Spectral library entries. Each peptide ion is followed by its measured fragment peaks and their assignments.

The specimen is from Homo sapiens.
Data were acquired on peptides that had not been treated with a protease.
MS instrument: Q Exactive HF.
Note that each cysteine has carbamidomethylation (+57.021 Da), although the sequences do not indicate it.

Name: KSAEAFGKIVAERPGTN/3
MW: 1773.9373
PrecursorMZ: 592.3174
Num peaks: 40
129.103 78
130.710 8
130.748 13
133.086 74
136.076 21
155.070 8
177.113 30
182.081 10
185.165 9
205.071 9
239.149 10
249.097 19
283.175 11
355.070 65
371.240 14
373.081 12
390.172 38
415.254 22
512.191 10
575.329 12
634.319 10 b6
673.329 19 y6
691.339 18 b7
727.336 12 y7-NH3
744.364 77 y7
744.432 10
804.424 10
819.437 26 b8
826.407 13 y8-NH3
843.432 92 y8
914.506 10 b9-H2O
932.516 11 b9
956.518 35 y9
1149.570 15
1559.828 12 y15
1629.827 23 y16-NH3
1646.851 48 y16
1757.928 29
1774.952 100 parent
2327.325 67
Confidence in the match: high

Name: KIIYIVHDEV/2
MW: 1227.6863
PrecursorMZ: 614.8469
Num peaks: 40
86.097 93 Imm-L/I
110.072 40 Imm-H
120.081 21
129.103 89
130.766 13
130.776 19
130.789 49
130.800 38
136.076 30 Imm-Y
165.055 13
182.081 25
185.129 19
197.165 30
203.139 30
216.098 13
235.120 16
242.187 15 b2
253.093 16
438.308 16
451.303 21
499.215 61 y4
537.377 29
598.284 30 y5
605.787 53
741.394 13
853.516 20
870.434 15
874.430 42 y7
936.556 40
954.562 12
982.575 15 b8
987.518 67 y8
994.472 25
997.604 14
1007.591 33
1025.602 100
1091.510 28
1100.596 16 y9
1227.575 31
1228.698 50 parent
Confidence in the match: fairly high